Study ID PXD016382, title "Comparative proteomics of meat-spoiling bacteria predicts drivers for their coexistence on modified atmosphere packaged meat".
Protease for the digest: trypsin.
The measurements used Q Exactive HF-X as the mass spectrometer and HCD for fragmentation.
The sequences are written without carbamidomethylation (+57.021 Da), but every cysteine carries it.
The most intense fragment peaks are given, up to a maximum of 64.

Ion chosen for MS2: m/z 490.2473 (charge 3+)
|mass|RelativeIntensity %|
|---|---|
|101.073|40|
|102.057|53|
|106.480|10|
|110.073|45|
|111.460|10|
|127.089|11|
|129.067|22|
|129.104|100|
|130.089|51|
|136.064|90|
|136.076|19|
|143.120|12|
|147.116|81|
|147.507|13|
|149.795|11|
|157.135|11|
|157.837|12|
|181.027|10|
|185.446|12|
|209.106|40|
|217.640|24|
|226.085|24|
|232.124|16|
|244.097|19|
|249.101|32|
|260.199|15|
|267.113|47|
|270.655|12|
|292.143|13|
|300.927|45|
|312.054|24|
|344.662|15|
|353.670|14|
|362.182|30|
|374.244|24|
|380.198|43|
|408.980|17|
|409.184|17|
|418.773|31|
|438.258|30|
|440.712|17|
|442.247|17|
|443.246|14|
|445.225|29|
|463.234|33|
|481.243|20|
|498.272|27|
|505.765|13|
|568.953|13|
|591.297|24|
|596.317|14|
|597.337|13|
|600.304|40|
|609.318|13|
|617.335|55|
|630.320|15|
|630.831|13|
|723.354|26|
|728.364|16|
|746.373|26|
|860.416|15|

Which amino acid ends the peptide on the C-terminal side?
Lysine (K).

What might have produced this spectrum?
{"EHLTQNEQDNIK": "high, 99%"}

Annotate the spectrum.
101.07: immonium Q, 102.06: a1, 110.07: immonium H, 129.10: y1-H2O, 130.09: y1-NH3, 147.12: y1, 226.09: internal NE-H2O, 232.12: b4-H2O²⁺, 244.10: internal NE, 249.10: b2-H2O, 260.20: y2, 267.11: b2, 353.67: b6-NH3²⁺, 362.18: b6²⁺, 374.24: y3, 380.20: b3, 463.23: b4-H2O, 481.24: b4, 591.30: b5-H2O, 600.30: y5-NH3, 609.32: b5, 617.34: y5, 723.35: b6, 728.36: y6-H2O, 746.37: y6, 860.42: y7

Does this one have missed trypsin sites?
None present.

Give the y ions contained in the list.
y1, y2, y3, y5, y6 and y7.

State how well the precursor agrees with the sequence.
Using the theoretical m/z of 490.2391, one obtains an error of +16.8 ppm.